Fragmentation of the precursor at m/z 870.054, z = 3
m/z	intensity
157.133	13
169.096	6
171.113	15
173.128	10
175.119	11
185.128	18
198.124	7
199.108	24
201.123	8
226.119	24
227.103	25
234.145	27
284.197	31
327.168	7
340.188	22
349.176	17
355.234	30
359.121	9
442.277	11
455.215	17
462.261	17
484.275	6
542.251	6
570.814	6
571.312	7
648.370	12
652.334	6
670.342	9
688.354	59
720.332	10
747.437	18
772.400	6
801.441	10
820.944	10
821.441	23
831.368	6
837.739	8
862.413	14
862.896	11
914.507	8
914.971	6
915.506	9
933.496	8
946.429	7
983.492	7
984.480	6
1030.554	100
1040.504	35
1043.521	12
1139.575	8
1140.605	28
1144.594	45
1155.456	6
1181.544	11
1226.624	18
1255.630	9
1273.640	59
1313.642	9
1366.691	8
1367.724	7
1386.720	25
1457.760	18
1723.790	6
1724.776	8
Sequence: TPQPC[Carbamidomethyl]S[Phospho]RPAS[Phospho]PEPELLPELDSK (confidence 0.90)
Mods: carbamidomethylation on C5, phosphorylation on S6 and phosphorylation on S10
Intensity explained: 29%
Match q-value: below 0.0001
From protein: Kinesin-like protein KIF1A (Kif1a, P33173)
Taxon: Mus musculus
Order taken from the database: T1-P2, P4-S10, P11-E12, P13-E14, P17-E18, S21-K22
Peak labels:
| m/z | ion |
|---|---|
| 688.35 | y6 |
| 1140.61 | y10 |
| 234.15 | y2 |
| 199.11 | b2 |
| 340.19 | int(PEL) |
| 462.26 | y4 |
| 455.22 | int(PELD) |
| 349.18 | y3 |
| 171.11 | a2 |
| 801.44 | y7 |
| 670.34 | y6-H2O |
| 915.51 | y8 iso1 |
| 1366.69 | y12 |
| 914.51 | y8 |
| 571.31 | y10²⁺ iso1 |
| 327.17 | b3 |
| 570.81 | y10²⁺ |
| 542.25 | int(PELDS) |
Probably co-isolated: AIVAIENPADVSVISSR/2 at m/z 870.98, with y1 175.12, b2 185.13, b3 284.20, b4 355.23, y6 648.37, y7 747.44, y10 1030.55, y11 1144.59, y12 1273.64, y13 1386.72, y14 1457.76

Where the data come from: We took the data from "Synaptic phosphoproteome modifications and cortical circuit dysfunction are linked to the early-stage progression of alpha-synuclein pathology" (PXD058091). Origin (species): Mus musculus. Sample conditions: strain: C57; material: sensorimotor cortex homogenate; treatment: monomeric alpha-synuclein (control); time: 3 months post-injection; extract: phosphopeptide enrichment (PolyMAC). Enzyme: trypsin. Fragmentation: HCD; instrument: Orbitrap Fusion Lumos.